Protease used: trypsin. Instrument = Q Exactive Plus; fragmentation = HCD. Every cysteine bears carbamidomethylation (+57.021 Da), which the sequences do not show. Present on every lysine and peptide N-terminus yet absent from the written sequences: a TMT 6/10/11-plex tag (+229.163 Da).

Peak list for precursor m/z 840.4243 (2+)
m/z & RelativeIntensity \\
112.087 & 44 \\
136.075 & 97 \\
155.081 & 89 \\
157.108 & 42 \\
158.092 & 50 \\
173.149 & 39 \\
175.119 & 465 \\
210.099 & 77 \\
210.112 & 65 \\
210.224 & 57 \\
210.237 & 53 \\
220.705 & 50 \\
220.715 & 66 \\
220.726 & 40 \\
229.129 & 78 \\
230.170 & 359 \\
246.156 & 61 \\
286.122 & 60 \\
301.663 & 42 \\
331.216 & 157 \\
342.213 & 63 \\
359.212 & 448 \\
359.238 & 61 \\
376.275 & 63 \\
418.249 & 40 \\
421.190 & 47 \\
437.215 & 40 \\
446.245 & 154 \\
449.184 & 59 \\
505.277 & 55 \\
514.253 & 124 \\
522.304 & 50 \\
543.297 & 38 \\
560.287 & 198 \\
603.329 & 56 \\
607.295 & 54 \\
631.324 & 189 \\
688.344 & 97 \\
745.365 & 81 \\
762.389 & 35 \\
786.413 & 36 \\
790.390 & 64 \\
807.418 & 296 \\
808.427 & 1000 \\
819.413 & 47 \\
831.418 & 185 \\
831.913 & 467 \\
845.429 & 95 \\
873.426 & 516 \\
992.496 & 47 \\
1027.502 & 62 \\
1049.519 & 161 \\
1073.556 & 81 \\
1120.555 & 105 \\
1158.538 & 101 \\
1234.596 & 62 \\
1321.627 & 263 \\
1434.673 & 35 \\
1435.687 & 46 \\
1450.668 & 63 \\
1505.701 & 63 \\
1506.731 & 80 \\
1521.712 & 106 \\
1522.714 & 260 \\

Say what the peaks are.
175.119 y1+, 246.156 y2+, 359.238 y3+, 522.304 y4+, 807.418 y7+, 992.496 y9+, 1049.519 y10+, 1120.555 y11+, 1234.596 y12+, 359.212 b1+, 446.245 b2+, 560.287 b3+, 631.324 b4+, 688.344 b5+, 745.365 b6+, 873.426 b7+, 1027.502 b9+, 1158.538 b10+, 1434.673 b12+, 157.108 y1-H2O+, 158.092 y1-NH3+, 229.129 y2-NH3+, 342.213 y3-NH3+, 505.277 y4-NH3+, 790.390 y7-NH3+, 331.216 a1+, 418.249 a2+, 603.329 a4+, 845.429 a7+, 831.418 prec-H2O++, 831.913 prec-NH3++, 155.081 int. PG, 286.122 int. PGM, 449.184 int. PGMY, 112.087 R-NH3 immonium, 136.075 Y immonium, 230.170 intact tag, 1435.687 b12+ isotope

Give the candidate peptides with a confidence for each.
ESNAGGQPGMYLAR
How sure: near certain, 99%

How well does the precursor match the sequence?
Theory gives m/z 840.4223; the error is then +2.4 ppm.

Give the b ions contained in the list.
b1, b2, b3, b4, b5, b6, b7, b9, b10 and b12.

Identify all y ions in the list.
y1, y2, y3, y4, y7, y9, y10, y11 and y12.

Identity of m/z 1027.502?
The peak at m/z 1027.502 is b9+: the first 9 residues (ESNAGGQPG), charge 1+.